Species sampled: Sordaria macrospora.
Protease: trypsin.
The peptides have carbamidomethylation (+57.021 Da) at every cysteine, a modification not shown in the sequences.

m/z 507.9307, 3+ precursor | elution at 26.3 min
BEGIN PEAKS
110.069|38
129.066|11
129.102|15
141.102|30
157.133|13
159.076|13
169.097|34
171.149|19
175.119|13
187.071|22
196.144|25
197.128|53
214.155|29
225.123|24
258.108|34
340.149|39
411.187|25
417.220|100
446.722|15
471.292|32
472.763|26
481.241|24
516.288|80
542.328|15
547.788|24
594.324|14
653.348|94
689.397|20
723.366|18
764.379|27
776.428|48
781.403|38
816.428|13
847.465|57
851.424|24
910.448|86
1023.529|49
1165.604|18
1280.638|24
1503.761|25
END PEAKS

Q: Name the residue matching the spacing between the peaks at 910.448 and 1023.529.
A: The match is leucine or isoleucine (L/I): gap 113.081, residue mass 113.084.

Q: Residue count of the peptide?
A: 14 residues.

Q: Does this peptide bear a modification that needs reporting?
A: No modification to report.

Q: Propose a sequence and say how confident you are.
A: QLDAAIEQHVGGQR (near certain)

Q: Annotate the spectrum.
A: immonium H = 110.069; int. DA-CO = 159.076; y1 = 175.119; int. DA = 187.071; a2 = 214.155; b2-NH3 = 225.123; int. EQ = 258.108; b3-NH3 = 340.149; b4-NH3 = 411.187; y4 = 417.220; y8-H2O++ = 446.722; b5-H2O = 481.241; y5 = 516.288; y10++ = 547.788; b6-H2O = 594.324; y6 = 653.348; b7-H2O = 723.366; y7-NH3 = 764.379; y7 = 781.403; b8-H2O = 851.424; y8 = 910.448; y9 = 1023.529; y11 = 1165.604; y12 = 1280.638
Another precursor seems to contribute: APASFAPQVK, charge 2, m/z 508.28; its peaks: b2 = 169.097; y4 = 471.292; y5 = 542.328; y6 = 689.397; y7 = 776.428; y8 = 847.465